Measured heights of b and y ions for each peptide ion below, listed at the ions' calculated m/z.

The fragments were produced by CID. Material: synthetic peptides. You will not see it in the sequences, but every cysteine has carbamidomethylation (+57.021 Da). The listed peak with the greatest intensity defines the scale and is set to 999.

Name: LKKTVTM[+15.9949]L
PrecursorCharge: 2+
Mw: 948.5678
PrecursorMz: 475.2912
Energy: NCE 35
Mz: [242.186, 279.137, 370.281, 380.185, 409.744, 418.749, 570.397, 580.301, 671.445, 708.396, 818.480, 836.491]
intensity: [229, 146, 83, 291, 645, 853, 208, 104, 166, 999, 62, 83]
annotation: ["b2", "y2", "b3", "y3", "b7²⁺", "y7²⁺", "b5", "y5", "b6", "y6", "b7", "y7"]

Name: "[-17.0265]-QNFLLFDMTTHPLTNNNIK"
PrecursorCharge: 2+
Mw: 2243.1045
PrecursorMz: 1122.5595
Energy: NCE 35
Mz: [373.151, 374.240, 486.235, 488.283, 599.319, 602.326, 692.356, 703.373, 746.387, 749.870, 816.457, 823.404, 861.414, 878.922, 879.946, 913.510, 936.488, 992.455, 1010.022, 1049.507, 1050.569, 1093.502, 1151.617, 1252.664, 1331.609, 1383.705, 1428.662, 1498.732, 1541.746, 1642.793, 1645.800, 1756.836, 1758.884, 1870.879, 1871.968, 1984.922]
intensity: [180, 50, 370, 30, 360, 60, 100, 100, 140, 20, 40, 100, 120, 10, 80, 999, 60, 70, 30, 70, 320, 30, 140, 190, 180, 170, 10, 200, 100, 30, 130, 20, 40, 20, 20, 20]
annotation: ["b3", "y3", "b4", "y4", "b5", "y5", "y12²⁺", "y6", "b6", "y13²⁺", "y7", "y14²⁺", "b7", "b15²⁺", "y15²⁺", "y8", "y16²⁺", "b8", "y17²⁺", "b18²⁺", "y9", "b9", "y10", "y11", "b11", "y12", "b12", "y13", "b13", "b14", "y14", "b15", "y15", "b16", "y16", "b17"]

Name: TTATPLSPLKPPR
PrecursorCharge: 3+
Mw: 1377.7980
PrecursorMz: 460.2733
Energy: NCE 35
Mz: [175.119, 185.116, 203.103, 375.187, 454.290, 502.816, 553.340, 554.324, 588.859, 639.382]
intensity: [40, 20, 80, 30, 30, 290, 100, 100, 999, 40]
annotation: ["y1", "y3²⁺", "b2", "b4", "y8²⁺", "y9²⁺", "y10²⁺", "b11²⁺", "y11²⁺", "y12²⁺"]

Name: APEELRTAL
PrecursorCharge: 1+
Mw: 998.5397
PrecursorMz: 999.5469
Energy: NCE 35
Mz: [298.140, 427.182, 460.288, 540.266, 573.372, 696.367, 702.414, 797.415, 831.457, 868.452, 928.510]
intensity: [10, 60, 130, 80, 999, 380, 609, 110, 310, 210, 80]
annotation: ["b3", "b4", "y4", "b5", "y5", "b6", "y6", "b7", "y7", "b8", "y8"]

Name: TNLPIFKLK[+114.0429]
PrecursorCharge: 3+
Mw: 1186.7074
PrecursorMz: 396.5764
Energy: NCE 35
Mz: [187.624, 216.098, 251.671, 261.156, 325.205, 329.182, 374.240, 381.747, 407.745, 426.235, 430.274, 464.287, 486.816, 502.335, 539.319, 543.837, 649.403, 686.387, 762.487, 859.540]
intensity: [20, 400, 40, 100, 120, 170, 70, 390, 20, 80, 739, 60, 999, 80, 70, 30, 210, 20, 20, 40]
annotation: ["y2²⁺", "b2", "y3²⁺", "y1", "y4²⁺", "b3", "y2", "y5²⁺", "b7²⁺", "b4", "y6²⁺", "b8²⁺", "y7²⁺", "y3", "b5", "y8²⁺", "y4", "b6", "y5", "y6"]

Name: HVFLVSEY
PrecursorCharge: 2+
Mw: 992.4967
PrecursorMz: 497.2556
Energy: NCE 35
Mz: [182.081, 237.135, 298.681, 311.124, 384.203, 398.156, 406.719, 596.355, 683.388, 812.430]
intensity: [380, 20, 40, 80, 40, 629, 70, 749, 170, 999]
annotation: ["y1", "b2", "b5²⁺", "y2", "b3", "y3", "b7²⁺", "b5", "b6", "b7"]

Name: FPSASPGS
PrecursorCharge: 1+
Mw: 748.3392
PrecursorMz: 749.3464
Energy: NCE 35
Mz: [245.128, 260.124, 332.160, 347.156, 403.198, 418.193, 490.230, 505.225, 587.282, 602.278, 644.304]
intensity: [30, 130, 30, 200, 70, 30, 999, 30, 60, 100, 130]
annotation: ["b2", "y3", "b3", "y4", "b4", "y5", "b5", "y6", "b6", "y7", "b7"]

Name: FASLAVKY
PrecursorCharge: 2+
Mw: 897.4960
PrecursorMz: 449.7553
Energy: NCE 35
Mz: [182.081, 219.113, 306.145, 310.176, 340.703, 359.218, 409.245, 419.229, 480.282, 490.266, 589.334, 593.366, 680.398, 717.429, 751.435]
intensity: [310, 420, 110, 270, 30, 80, 180, 80, 380, 100, 270, 140, 999, 320, 70]
annotation: ["y1", "b2", "b3", "y2", "y6²⁺", "b7²⁺", "y3", "b4", "y4", "b5", "b6", "y5", "y6", "b7", "y7"]

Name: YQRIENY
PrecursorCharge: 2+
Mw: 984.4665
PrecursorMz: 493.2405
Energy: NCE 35
Mz: [182.081, 292.129, 296.124, 345.682, 402.704, 411.709, 425.167, 448.230, 538.251, 561.314, 690.357, 694.352, 804.400, 822.410]
intensity: [349, 313, 445, 48, 638, 84, 96, 253, 108, 361, 999, 795, 650, 108]
annotation: ["y1", "b2", "y2", "b5²⁺", "b6²⁺", "y6²⁺", "y3", "b3", "y4", "b4", "b5", "y5", "b6", "y6"]

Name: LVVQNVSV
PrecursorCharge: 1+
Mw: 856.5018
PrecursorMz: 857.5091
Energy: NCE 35
Mz: [312.228, 418.230, 440.287, 546.288, 554.330, 645.357, 653.398, 740.430]
intensity: [10, 20, 40, 100, 150, 110, 999, 370]
annotation: ["b3", "y4", "b4", "y5", "b5", "y6", "b6", "b7"]

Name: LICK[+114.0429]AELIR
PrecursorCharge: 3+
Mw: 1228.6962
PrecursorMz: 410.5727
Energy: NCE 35
Mz: [175.119, 201.147, 227.175, 288.203, 301.187, 315.176, 350.694, 387.206, 401.287, 422.256, 471.758, 502.271, 528.299, 530.330, 558.813, 601.367, 629.344, 700.381, 829.424]
intensity: [40, 40, 140, 150, 30, 70, 310, 100, 539, 70, 90, 999, 20, 200, 370, 60, 20, 20, 20]
annotation: ["y1", "y3²⁺", "b2", "y2", "y5²⁺", "b4²⁺", "b5²⁺", "b3", "y3", "y6²⁺", "b7²⁺", "y7²⁺", "b8²⁺", "y4", "y8²⁺", "y5", "b4", "b5", "b6"]

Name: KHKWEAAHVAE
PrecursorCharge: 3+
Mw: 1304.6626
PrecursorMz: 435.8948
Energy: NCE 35
Mz: [148.060, 219.098, 266.161, 290.671, 318.166, 355.193, 363.674, 390.711, 394.256, 426.230, 455.225, 456.714, 494.759, 520.762, 526.262, 544.293, 579.812, 580.335, 589.291, 597.299, 726.342, 912.421]
intensity: [210, 220, 60, 10, 50, 70, 240, 30, 20, 20, 10, 40, 659, 140, 40, 430, 559, 599, 999, 60, 20, 40]
annotation: ["y1", "y2", "b2", "b4²⁺", "y3", "b5²⁺", "y7²⁺", "b6²⁺", "b3", "b7²⁺", "y4", "y8²⁺", "b8²⁺", "y9²⁺", "y5", "b9²⁺", "b10²⁺", "b4", "y10²⁺", "y6", "y7", "y8"]